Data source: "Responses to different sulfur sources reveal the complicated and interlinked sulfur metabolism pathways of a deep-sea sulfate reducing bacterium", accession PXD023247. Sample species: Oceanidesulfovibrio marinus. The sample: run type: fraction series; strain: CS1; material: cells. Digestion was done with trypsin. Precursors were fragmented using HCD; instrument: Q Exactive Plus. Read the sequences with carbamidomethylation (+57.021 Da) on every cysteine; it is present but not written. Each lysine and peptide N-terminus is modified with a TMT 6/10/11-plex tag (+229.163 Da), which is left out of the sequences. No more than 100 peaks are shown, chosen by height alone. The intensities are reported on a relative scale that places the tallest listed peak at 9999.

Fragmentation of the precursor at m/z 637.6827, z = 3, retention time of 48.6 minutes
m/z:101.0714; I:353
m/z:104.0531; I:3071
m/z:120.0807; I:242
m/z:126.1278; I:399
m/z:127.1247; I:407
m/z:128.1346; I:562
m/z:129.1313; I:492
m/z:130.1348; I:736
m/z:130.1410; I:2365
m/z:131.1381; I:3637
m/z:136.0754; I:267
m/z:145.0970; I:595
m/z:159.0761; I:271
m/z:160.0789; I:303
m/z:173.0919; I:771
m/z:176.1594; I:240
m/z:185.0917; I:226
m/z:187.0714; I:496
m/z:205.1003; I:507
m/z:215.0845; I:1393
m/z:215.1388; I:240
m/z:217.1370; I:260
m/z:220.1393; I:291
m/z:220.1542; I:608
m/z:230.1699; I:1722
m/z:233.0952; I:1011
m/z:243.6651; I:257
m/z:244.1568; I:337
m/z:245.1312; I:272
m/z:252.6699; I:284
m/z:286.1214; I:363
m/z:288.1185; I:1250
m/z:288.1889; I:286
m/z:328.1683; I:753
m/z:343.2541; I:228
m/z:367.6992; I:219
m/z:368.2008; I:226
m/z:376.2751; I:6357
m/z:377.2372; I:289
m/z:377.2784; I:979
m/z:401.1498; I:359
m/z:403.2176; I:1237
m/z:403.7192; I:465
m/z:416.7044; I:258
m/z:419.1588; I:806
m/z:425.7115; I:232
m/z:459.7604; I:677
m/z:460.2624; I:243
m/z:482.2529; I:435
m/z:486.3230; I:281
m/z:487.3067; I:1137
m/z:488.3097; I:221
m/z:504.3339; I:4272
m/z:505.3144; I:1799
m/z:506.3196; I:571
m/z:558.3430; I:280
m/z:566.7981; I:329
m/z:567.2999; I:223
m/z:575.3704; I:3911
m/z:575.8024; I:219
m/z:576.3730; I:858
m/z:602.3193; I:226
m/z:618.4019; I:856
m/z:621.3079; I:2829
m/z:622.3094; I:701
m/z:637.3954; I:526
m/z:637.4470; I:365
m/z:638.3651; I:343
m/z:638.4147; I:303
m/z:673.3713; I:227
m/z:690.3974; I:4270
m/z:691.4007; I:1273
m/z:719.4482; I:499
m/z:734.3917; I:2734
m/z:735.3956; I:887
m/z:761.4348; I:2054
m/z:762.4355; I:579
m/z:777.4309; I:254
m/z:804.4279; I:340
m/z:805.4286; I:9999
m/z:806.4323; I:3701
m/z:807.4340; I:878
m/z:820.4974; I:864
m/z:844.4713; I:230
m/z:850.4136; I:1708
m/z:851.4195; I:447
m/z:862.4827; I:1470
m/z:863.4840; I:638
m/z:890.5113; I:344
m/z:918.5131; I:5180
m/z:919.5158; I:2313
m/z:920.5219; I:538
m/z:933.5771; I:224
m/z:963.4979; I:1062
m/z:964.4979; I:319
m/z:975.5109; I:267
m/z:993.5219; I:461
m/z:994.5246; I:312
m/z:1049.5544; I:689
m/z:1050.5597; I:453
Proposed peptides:
* FEDIAIMTAN[Deamidated]AQK, 99%
Molecular formula: C79[13C]8H141N17[15N]2O26S | Cleavages seen: 11 of 12 | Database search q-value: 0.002 | Organism: Oceanidesulfovibrio marinus | Neutral mass: 1910.026 Da
Labelled peaks:
| m/z | ion |
|---|---|
| 376.2751 | y1 |
| 504.3339 | y2 |
| 252.6699 | y2²⁺ |
| 575.3704 | y3 |
| 288.1889 | y3²⁺ |
| 690.3974 | y4 |
| 761.4348 | y5 |
| 862.4827 | y6 |
| 993.5219 | y7 |
| 377.2372 | b1 |
| 621.3079 | b3 |
| 734.3917 | b4 |
| 805.4286 | b5 |
| 918.5131 | b6 |
| 1049.5544 | b7 |
| 486.3230 | y2-H2O |
| 487.3067 | y2-NH3 |
| 244.1568 | y2-NH3²⁺ |
| 558.3430 | y3-NH3 |
| 673.3713 | y4-NH3 |
| 844.4713 | y6-H2O |
| 975.5109 | y7-H2O |
| 777.4309 | a5 |
| 890.5113 | a6 |
| 145.0970 | int(TA-CO) |
| 159.0761 | int(AN[Deamidated]-CO) |
| 173.0919 | int(TA) |
| 187.0714 | int(AN[Deamidated]) |
| 205.1003 | int(MT-CO) |
| 215.0845 | int(MT-H2O) |
| 217.1370 | int(IM-CO) |
| 233.0952 | int(MT) |
| 245.1312 | int(IM) |
| 288.1185 | int(TAN[Deamidated]) |
| 419.1588 | int(MTAN[Deamidated]) |
| 101.0714 | imm. Q |
| 104.0531 | imm. M |
| 120.0807 | imm. F |
| 230.1699 | cleaved tag |
| 126.1278 | reporter |
| 127.1247 | reporter |
| 128.1346 | reporter |
| 129.1313 | reporter |
| 130.1348 | reporter |
| 130.1410 | reporter |
| 131.1381 | reporter |
| 377.2784 | y1 M+1 |
| 488.3097 | y2-NH3 M+1 |
| 576.3730 | y3 M+1 |
| 622.3094 | b3 M+1 |
| 691.4007 | y4 M+1 |
| 735.3956 | b4 M+1 |
| 762.4355 | y5 M+1 |
| 806.4323 | b5 M+1 |
| 807.4340 | b5 M+2 |
| 863.4840 | y6 M+1 |
| 919.5158 | b6 M+1 |
| 920.5219 | b6 M+2 |
| 994.5246 | y7 M+1 |
| 1050.5597 | b7 M+1 |